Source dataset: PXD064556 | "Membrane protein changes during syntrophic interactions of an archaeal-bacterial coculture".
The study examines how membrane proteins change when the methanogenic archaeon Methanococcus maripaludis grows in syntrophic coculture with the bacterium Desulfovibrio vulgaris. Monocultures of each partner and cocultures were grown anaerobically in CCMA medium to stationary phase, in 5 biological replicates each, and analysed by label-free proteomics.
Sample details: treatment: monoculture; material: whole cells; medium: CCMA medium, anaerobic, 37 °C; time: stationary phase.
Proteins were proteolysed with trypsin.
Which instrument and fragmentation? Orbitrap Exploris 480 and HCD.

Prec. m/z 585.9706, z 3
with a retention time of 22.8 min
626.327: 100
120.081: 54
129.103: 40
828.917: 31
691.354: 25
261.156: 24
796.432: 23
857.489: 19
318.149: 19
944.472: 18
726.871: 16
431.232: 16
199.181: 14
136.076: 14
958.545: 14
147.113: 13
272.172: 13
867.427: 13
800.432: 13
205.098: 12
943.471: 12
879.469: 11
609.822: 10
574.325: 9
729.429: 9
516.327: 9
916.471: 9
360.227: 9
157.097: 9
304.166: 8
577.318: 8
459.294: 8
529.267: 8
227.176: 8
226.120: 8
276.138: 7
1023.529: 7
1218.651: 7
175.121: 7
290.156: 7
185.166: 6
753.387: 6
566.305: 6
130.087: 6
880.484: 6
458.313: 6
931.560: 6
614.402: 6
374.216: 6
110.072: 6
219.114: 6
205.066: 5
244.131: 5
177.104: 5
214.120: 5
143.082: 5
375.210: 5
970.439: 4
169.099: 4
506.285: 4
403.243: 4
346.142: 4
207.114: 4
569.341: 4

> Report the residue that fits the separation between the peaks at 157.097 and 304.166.
The gap is 147.069, which matches phenylalanine (F), residue mass 147.068.

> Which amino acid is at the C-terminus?
K, that is, lysine.

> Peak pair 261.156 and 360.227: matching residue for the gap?
The peaks are 99.071 apart, matching valine (V) with residue mass 99.068.

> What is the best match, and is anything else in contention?
VGFAYSSKNDIDVVNK - secure, 99%

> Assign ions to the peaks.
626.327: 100 ?
120.081: 54 imm. F
129.103: 40 a(2)
828.917: 31 y(15)²⁺
691.354: 25 y(12)²⁺
261.156: 24 y(2)
796.432: 23 ?
857.489: 19 ?
318.149: 19 ?
944.472: 18 ?
726.871: 16 y(13)²⁺
431.232: 16 ?
199.181: 14 ?
136.076: 14 imm. Y
958.545: 14 ?
147.113: 13 y(1)
272.172: 13 ?
867.427: 13 ?
800.432: 13 ?
205.098: 12 ?
943.471: 12 ?
879.469: 11 ?
609.822: 10 y(11)²⁺
574.325: 9 y(5)
729.429: 9 ?
516.327: 9 ?
916.471: 9 y(8)
360.227: 9 y(3)
157.097: 9 b(2)
304.166: 8 b(3)
577.318: 8 ?
459.294: 8 y(4)
529.267: 8 ?
227.176: 8 ?
226.120: 8 ?
276.138: 7 internal GFA
1023.529: 7 ?
1218.651: 7 ?
175.121: 7 ?
290.156: 7 ?
185.166: 6 ?
753.387: 6 ?
566.305: 6 y(10)²⁺
130.087: 6 y(1)-NH3
880.484: 6 ?
458.313: 6 ?
931.560: 6 ?
614.402: 6 ?
374.216: 6 ?
110.072: 6 ?
219.114: 6 ?
205.066: 5 ?
244.131: 5 y(2)-NH3
177.104: 5 ?
214.120: 5 ?
143.082: 5 ?
375.210: 5 ?
970.439: 4 ?
169.099: 4 ?
506.285: 4 ?
403.243: 4 ?
346.142: 4 ?
207.114: 4 ?
569.341: 4 ?
Apparently also in the isolation window: LLM(+15.99)GIPQEPR, charge 2, m/z 585.32; its peaks: y(1) 175.121, b(2) 227.176, y(2) 272.172, b(4) 431.232, y(5) 626.327, y(7) 796.432, y(8) 943.471